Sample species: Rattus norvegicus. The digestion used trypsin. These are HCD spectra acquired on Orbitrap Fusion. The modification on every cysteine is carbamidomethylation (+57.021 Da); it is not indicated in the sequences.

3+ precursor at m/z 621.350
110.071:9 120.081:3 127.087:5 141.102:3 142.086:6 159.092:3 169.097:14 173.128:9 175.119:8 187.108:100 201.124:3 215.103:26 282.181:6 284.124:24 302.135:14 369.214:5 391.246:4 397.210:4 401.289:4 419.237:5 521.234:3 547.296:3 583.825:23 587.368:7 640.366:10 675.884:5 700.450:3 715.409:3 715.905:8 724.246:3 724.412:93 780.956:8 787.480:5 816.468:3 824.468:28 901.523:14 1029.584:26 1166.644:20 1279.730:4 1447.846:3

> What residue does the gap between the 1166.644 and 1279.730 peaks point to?
With a residue mass of 113.084, leucine or isoleucine (L/I) matches the gap of 113.086.

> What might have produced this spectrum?
DVSLPALHQNSLWLLR (very strong)

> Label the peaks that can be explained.
110.071 imm. H; 141.102 internal-PA-28; 159.092 imm. W; 169.097 internal-PA; 173.128 internal-SL-28; 175.119 y1; 187.108 a2; 201.124 internal-SL; 215.103 b2; 282.181 internal-LPA; 284.124 b3-18; 302.135 b3; 369.214 internal-SLPA; 397.210 b4-18; 401.289 y3; 419.237 internal-PALH; 547.296 internal-PALHQ; 583.825 y9(2+); 587.368 y4; 640.366 y10(2+); 675.884 y11(2+); 700.450 y5; 715.409 y12-18(2+); 715.905 y12-17(2+); 724.412 y12(2+); 780.956 y13(2+); 787.480 y6; 824.468 y14(2+); 901.523 y7; 1029.584 y8; 1166.644 y9; 1279.730 y10